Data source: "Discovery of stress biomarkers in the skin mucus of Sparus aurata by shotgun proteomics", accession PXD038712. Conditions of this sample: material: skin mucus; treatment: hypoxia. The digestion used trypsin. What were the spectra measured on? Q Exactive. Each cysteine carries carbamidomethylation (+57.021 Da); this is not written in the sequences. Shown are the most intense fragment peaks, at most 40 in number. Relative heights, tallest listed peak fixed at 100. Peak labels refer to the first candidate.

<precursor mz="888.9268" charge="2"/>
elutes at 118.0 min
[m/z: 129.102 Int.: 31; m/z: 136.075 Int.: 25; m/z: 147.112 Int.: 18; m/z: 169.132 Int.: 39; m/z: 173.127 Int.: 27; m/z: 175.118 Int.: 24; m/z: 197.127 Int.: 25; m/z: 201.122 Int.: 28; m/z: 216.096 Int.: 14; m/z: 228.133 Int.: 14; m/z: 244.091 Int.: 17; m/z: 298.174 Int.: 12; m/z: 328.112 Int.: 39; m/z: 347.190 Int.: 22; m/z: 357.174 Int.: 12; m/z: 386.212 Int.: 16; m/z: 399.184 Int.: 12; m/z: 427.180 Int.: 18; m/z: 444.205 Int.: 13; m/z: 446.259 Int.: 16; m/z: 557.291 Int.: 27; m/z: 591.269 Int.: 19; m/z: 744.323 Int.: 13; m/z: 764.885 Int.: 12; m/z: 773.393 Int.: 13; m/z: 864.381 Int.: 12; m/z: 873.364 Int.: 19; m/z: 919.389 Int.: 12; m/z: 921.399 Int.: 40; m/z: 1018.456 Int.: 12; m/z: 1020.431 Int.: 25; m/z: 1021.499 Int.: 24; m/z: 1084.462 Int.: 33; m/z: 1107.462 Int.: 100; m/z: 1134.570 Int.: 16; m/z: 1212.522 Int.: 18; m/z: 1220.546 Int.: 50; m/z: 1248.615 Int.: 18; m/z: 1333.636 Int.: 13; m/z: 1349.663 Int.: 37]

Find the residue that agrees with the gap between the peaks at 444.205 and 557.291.
The gap is 113.086, which matches leucine or isoleucine (L/I), residue mass 113.084.

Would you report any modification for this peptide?
No, nothing to report.

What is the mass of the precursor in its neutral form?
Computed: 1775.839 Da. Method: (m/z − 1.00728) × 2.

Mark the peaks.
y1 +R 175.118
y3 +NP 386.212
y6 +END 744.323
y7 +E 873.364
y8 +F 1020.431
y9 +S 1107.462
y10 +I 1220.546
y11 +L 1333.636
b2 +SL 201.122
b4 +EN 444.205
b5 +L 557.291
b4-NH3 427.180
a2 173.127
LEN internal 357.174

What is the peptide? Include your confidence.
SLENLISFEENDNPR (firm, 99%)

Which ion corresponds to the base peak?
The signal at m/z 1107.462 corresponds to y9, namely the last 9 residues (SFEENDNPR), charge 1+.

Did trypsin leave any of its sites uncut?
No missed cleavages.